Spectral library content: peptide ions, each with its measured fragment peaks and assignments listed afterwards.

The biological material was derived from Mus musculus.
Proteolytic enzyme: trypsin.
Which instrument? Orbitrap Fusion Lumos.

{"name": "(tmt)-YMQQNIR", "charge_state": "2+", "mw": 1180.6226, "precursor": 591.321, "mz": [158.093,173.150,175.119,176.160,186.153,188.160,200.140,230.171,248.181,255.146,276.167,288.204,317.203,326.671,331.219,365.239,376.276,393.234,457.772,524.275,529.283,537.833,541.302,558.847,615.347,624.339,652.334,658.364,669.361,729.390,780.393,789.405,845.495,849.411,866.441,894.436,952.469,1023.506,1024.507,1026.515], "relInt": [136,56,459,68,59,112,63,999,80,100,150,75,78,52,49,99,172,197,56,368,97,262,79,188,63,57,322,69,56,61,176,147,67,55,54,175,116,195,374,275], "ion": ["y1-NH3","","y1","","","","","cleaved tag","","","","y2","","","","a1","","b1","","b2","","","","","","a3","b3","y5","","","b4","y6","","","a5","b5","","","",""]}
Estimated confidence: very strong

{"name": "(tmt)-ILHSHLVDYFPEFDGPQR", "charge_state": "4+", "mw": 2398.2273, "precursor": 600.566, "mz": [120.081,136.076,175.119,179.093,197.104,199.108,226.119,227.103,230.171,248.181,343.255,376.277,383.205,386.246,395.251,400.243,409.249,440.226,451.793,456.339,457.253,465.246,465.790,501.327,515.325,563.833,565.403,572.280,572.839,593.398,640.373,654.370,662.420,680.431,719.349,817.489,830.380,848.391,945.443,988.516], "relInt": [971,196,153,45,52,192,43,182,99,68,87,51,57,229,534,248,546,106,229,139,921,44,382,71,149,58,41,191,999,220,126,102,95,251,282,77,53,153,195,42], "ion": ["imm F","imm Y","y1","","","int(PE-CO)","int(PQ)","int(PE)","cleaved tag","","b1","","y3-NH3","","","b5-H2O++","b5++","y4-NH3","","b2","y4","int(HLVD)","b6++","","b7++","b8-H2O++","a3","y5","b8++","b3","","b9++","b4-H2O","b4","y6","b5","y7-H2O","y7","y8",""]}
Estimated confidence: very strong

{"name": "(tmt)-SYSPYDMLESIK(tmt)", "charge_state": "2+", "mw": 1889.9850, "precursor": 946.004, "mz": [136.076,173.150,175.157,176.160,186.154,188.160,230.171,233.129,248.182,289.208,299.193,317.203,376.152,376.277,452.272,462.256,463.184,479.197,480.267,489.361,507.192,537.289,539.304,549.289,567.299,576.393,592.282,620.277,687.426,705.436,799.421,818.521,827.416,942.443,949.561,1064.588,1073.483,1186.567,1315.611,1324.704], "relInt": [80,71,57,75,66,110,999,75,66,220,46,567,398,485,277,57,82,37,396,144,89,37,262,83,498,302,41,43,41,150,72,92,68,629,145,55,168,65,65,63], "ion": ["imm Y","","","","","","cleaved tag","","","a1","","b1","int(PYD)","y1","a2","b2-H2O","int(SPYD)","","b2","y2","int(PYDM)","","a3","b3-H2O","b3","y3","","int(PYDML)","y4-H2O","y4","a5","y5","b5","b6","y6","y7","b7","b8","b9","y9"]}
Estimated confidence: very strong

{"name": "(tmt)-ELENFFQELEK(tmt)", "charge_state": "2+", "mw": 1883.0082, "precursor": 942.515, "mz": [120.081,136.076,173.150,175.157,176.160,186.153,188.160,230.171,234.124,243.134,258.109,276.135,331.219,357.177,359.213,376.276,444.303,472.297,505.319,573.345,601.340,618.403,670.362,687.388,715.383,729.436,747.446,834.457,858.479,862.451,875.504,981.524,1009.520,1022.572,1026.545,1109.584,1137.578,1169.639,1266.622,1283.682], "relInt": [173,49,73,33,65,68,116,999,30,42,45,45,294,32,691,439,100,296,182,99,358,199,37,95,446,30,123,233,58,293,95,98,138,102,63,47,117,47,91,29], "ion": ["imm F","","","","","","","cleaved tag","","int(LE)","int(QE)","int(FQ)","a1","int(LEN)","b1","y1","a2","b2","y2","a3","b3","y3","","a4","b4","y4-H2O","y4","a5","y5-NH3","b5","y5","a6","b6","y6","","a7","b7","y7","b8","y8"]}
Estimated confidence: very strong

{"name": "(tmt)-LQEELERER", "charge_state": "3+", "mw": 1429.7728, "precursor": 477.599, "mz": [120.081,158.093,175.119,215.139,230.170,230.635,240.098,241.082,269.125,286.151,304.162,315.260,322.188,343.255,351.698,360.281,416.219,432.229,443.236,451.230,471.313,523.262,536.257,544.771,550.299,554.269,560.287,572.279,572.361,600.356,637.333,637.837,638.339,685.363,697.367,701.403,729.398,800.365,814.408,943.449], "relInt": [253,239,999,134,611,179,172,162,149,120,186,330,259,637,294,287,175,158,278,196,648,128,123,141,129,165,120,458,255,539,128,196,242,297,211,176,421,126,134,154], "ion": ["","y1-NH3","y1","","cleaved tag","y3++","","","","y2-H2O","y2","a1","","b1","y5++","","y6++","","y3-NH3","","b2","","y8-NH3++","y8++","","","","y4-NH3","a3","b3","","","","y5-NH3","","a4","b4","","y6-NH3","y7-NH3"]}
Estimated confidence: very strong